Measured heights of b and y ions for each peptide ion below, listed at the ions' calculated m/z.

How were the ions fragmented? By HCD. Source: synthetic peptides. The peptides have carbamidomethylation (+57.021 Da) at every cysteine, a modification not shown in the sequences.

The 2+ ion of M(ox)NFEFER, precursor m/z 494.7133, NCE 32
175.119	35	y1
262.086	29	b2
304.162	19	y2
364.174	2	y5^2
409.154	13	b3
451.230	90	y3
580.273	100	y4
727.341	95	y5
841.384	39	y6

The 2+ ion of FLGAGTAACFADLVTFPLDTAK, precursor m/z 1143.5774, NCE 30
147.113	3	y1
218.150	3	y2
261.160	6	b2
318.181	16	b3
319.198	10	y3
389.218	3	b4
434.225	12	y4
446.240	2	b5
547.287	5	b6
618.325	4	b7
644.361	100	y6
689.362	3	b8
791.430	26	y7
892.477	39	y8
991.546	19	y9
1104.630	11	y10
1182.525	2	b12
1219.657	12	y11
1290.694	15	y12
1437.762	10	y13
1597.793	10	y14
1668.830	7	y15
1739.867	4	y16

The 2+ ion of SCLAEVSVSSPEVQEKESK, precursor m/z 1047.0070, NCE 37
234.145	13	y2
248.070	100	b2
361.154	67	b3
363.187	9	y3
432.191	26	b4
491.282	25	y4
537.277	5	y9^2
561.234	17	b5
620.325	24	y5
748.384	14	y6
847.452	18	y7
1073.547	40	y9
1160.579	14	y10
1247.611	23	y11
1346.680	9	y12
1433.712	20	y13
1532.780	8	y14

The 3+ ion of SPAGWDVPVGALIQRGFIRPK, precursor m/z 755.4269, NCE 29
147.113	2	y1
185.092	19	b2
244.166	2	y2
256.129	17	b3
313.151	15	b4
499.230	12	b5
614.257	10	b6
678.417	4	y12^2
713.325	9	b7
727.951	3	y13^2
776.478	100	y14^2
826.012	31	y15^2
883.525	58	y16^2
976.565	22	y17^2
1005.076	41	y18^2
1040.594	24	y19^2

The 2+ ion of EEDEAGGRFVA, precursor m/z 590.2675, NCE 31
189.123	3	y2
259.092	12	b2
336.192	1	y3
374.119	5	b3
492.293	2	y4
503.162	3	b4
549.314	14	y5
606.336	100	y6
677.373	79	y7
806.416	23	y8
844.343	5	b8
921.442	50	y9
991.412	6	b9
1050.485	2	y10

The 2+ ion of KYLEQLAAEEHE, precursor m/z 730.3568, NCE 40
148.060	7	y1
285.119	100	y2
292.166	8	b2
405.250	10	b3
414.162	19	y3
534.292	5	b4
543.205	12	y4
614.242	19	y5
662.351	3	b5
685.279	19	y6
775.435	5	b6
798.363	7	y7
846.472	3	b7
926.421	3	y8
1055.464	3	y9

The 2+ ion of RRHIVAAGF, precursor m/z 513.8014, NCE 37
166.086	100	y1
223.108	67	y2
282.180	30	b4^2
294.145	14	y3
313.210	16	b2
331.714	65	b5^2
365.182	10	y4
367.233	58	b6^2
402.751	32	b7^2
431.262	16	b8^2
714.393	8	y7
870.494	6	y8

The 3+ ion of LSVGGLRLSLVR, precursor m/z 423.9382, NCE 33
175.119	23	y1
201.123	11	b2
274.187	1	y2
457.301	6	y8^2
474.303	5	y4
485.811	49	y9^2
535.346	61	y10^2
578.862	100	y11^2
587.388	6	y5
683.420	1	b7
796.504	5	b8
883.536	4	b9

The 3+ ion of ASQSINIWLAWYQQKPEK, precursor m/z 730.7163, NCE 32
147.113	30	y1
159.076	39	b2
276.155	10	y2
287.135	7	b3
373.208	100	y3
374.167	17	b4
460.745	10	y7^2
487.251	3	b5
501.303	32	y4
553.785	19	y8^2
589.304	22	y9^2
601.294	5	b6
629.362	20	y5
645.846	28	y10^2
714.378	9	b7
738.885	51	y11^2
757.420	36	y6
795.427	22	y12^2
852.449	41	y13^2
900.457	8	b8
908.991	17	y14^2
920.484	77	y7
952.507	38	y15^2
957.997	4	b16^2
1016.536	8	y16^2
1106.563	68	y8
1177.600	95	y9
1290.684	51	y10
1476.763	39	y11
1589.848	5	y12

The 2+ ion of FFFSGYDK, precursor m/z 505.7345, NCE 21
147.113	1	y1
262.140	2	y2
295.144	53	b2
358.666	3	y6^2
432.200	3	y7^2
442.213	4	b3
482.225	6	y4
529.245	1	b4
569.257	19	y5
716.325	100	y6
863.393	13	y7